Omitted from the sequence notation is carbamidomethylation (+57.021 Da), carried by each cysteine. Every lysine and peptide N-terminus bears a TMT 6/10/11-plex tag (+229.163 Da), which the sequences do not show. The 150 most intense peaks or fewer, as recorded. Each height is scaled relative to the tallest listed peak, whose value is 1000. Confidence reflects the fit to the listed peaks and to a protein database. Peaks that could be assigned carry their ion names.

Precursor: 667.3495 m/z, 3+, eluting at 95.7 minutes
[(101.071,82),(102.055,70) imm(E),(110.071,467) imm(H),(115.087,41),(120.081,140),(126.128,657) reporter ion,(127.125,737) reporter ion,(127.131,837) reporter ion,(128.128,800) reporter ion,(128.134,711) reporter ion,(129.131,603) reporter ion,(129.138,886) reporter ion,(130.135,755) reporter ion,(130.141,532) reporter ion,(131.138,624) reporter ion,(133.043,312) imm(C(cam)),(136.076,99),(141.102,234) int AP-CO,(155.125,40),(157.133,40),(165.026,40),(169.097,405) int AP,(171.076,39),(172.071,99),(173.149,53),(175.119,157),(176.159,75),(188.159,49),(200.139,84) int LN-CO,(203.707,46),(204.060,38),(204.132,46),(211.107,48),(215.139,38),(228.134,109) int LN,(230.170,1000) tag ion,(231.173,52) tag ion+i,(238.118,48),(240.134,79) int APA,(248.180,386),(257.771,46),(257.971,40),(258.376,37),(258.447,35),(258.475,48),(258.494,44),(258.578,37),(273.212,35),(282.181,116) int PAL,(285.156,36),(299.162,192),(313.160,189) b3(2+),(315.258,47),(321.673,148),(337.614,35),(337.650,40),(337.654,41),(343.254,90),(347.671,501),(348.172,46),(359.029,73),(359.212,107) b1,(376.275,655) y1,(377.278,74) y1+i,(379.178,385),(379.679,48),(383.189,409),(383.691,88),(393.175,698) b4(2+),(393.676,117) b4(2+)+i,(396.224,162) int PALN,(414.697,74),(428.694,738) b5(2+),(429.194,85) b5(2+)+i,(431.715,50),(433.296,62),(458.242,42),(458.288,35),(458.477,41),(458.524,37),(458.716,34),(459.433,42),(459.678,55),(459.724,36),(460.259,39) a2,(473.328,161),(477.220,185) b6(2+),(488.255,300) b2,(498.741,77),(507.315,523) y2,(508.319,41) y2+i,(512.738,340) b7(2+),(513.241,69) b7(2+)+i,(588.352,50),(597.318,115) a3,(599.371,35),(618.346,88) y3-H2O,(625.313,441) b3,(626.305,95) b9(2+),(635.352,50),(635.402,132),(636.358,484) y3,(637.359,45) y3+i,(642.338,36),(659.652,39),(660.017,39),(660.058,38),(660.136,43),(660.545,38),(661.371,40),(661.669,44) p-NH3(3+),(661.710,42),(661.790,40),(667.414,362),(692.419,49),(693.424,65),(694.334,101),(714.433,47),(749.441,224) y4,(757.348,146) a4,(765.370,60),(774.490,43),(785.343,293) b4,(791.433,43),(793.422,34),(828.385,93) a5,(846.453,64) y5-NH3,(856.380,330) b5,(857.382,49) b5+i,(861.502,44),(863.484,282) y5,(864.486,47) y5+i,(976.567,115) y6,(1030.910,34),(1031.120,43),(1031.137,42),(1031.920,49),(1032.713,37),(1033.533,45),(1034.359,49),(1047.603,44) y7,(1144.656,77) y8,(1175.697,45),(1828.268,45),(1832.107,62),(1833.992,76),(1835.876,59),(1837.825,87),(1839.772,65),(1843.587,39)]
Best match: EEHCAPALNLEMK
How sure: near certain
Alternatives: -
Molecular formula: C80[13C]8H144N20[15N]2O26S2
Theoretical neutral mass: 1999.0273 Da
Precursor error: -0.3 ppm
Cleavages seen: 12 of 12
Measured neutral mass: 1999.027 Da
Stretches of unproven order: none

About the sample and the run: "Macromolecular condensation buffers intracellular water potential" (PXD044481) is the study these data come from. Organism: Mus musculus. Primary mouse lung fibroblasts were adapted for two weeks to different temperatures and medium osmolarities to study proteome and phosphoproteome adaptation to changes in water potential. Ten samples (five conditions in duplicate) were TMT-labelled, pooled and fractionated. Experimental condition: material: primary lung fibroblasts; tmt channels: control, hypoosmotic, hyperosmotic, low temperature, high temperature (duplicates) mixed in one run. Digestion of the proteins employed trypsin. For these measurements the instrument was Q Exactive and fragmentation was done by HCD.